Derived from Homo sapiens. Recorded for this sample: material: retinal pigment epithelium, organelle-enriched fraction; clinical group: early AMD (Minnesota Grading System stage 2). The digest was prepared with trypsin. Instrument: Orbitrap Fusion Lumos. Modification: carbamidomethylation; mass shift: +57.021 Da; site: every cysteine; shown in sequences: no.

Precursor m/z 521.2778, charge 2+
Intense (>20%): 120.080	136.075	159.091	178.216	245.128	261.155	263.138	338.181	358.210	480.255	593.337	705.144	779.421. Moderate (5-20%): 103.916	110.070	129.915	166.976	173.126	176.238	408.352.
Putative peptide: SHLAALWPF, probability 0.99
Chemical formula: C52H72N12O11
Error: -3.2 ppm
Species: Homo sapiens
Measured neutral mass: 1040.541 Da
Cleavage: one end was not made by the enzyme
Explained peaks: 110.070 immonium H; 120.080 immonium F; 159.091 immonium W; 245.128 y2-18; 263.138 y2; 338.181 b3; 480.255 b5; 593.337 b6; 779.421 b7